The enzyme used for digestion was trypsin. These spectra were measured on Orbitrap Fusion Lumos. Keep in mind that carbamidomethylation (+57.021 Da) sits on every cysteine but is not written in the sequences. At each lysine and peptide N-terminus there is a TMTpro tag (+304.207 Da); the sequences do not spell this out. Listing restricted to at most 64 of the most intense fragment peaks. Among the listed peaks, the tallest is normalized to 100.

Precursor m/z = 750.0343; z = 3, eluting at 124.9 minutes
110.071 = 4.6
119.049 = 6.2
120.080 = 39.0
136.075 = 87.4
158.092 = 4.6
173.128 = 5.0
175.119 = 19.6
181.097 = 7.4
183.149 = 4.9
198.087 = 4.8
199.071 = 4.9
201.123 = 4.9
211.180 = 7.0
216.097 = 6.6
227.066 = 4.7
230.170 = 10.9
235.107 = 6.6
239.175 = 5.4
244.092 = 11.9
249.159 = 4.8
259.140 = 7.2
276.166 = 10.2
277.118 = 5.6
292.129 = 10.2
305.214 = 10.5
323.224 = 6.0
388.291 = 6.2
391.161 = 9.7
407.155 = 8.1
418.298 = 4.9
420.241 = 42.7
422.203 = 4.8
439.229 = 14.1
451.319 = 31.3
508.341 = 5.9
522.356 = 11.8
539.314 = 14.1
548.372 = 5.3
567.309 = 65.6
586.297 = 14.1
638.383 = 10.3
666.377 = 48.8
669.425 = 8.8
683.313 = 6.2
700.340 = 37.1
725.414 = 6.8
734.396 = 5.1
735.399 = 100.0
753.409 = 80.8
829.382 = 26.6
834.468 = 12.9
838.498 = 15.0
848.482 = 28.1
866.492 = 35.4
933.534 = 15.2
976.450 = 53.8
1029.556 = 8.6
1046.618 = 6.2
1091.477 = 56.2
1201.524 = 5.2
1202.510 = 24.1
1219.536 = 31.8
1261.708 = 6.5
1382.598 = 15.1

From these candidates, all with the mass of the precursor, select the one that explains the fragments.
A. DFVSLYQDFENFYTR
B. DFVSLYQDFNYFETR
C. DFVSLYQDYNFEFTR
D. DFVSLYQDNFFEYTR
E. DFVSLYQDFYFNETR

DFVSLYQDFENFYTR, labeled A. Matched fragment ions of the b and y series: 16 for A, 13 for B, 12 for C, 13 for D and 13 for E.

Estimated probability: 0.99
Labelled peaks: y1 = 175.119; y2 = 276.166; y3 = 439.229; y4 = 586.297; y5 = 700.340; y6 = 829.382; y7 = 976.450; y8 = 1091.477; y9 = 1219.536; y10 = 1382.598; b1 = 420.241; b2 = 567.309; b3 = 666.377; b4 = 753.409; b5 = 866.492; b6 = 1029.556; y1-NH3 = 158.092; y2-NH3 = 259.140; y3-NH3 = 422.203; y5-NH3 = 683.313; y9-H2O = 1201.524; y9-NH3 = 1202.510; b4-H2O = 735.399; b5-H2O = 848.482; a2 = 539.314; a3 = 638.383; a4 = 725.414; a5 = 838.498; internal SL-CO = 173.128; internal SL = 201.123; internal QD-CO = 216.097; internal QD = 244.092; internal FE = 277.118; internal YQ = 292.129; internal QDF = 391.161; internal YQD = 407.155; F immonium = 120.080; Y immonium = 136.075; whole tag = 305.214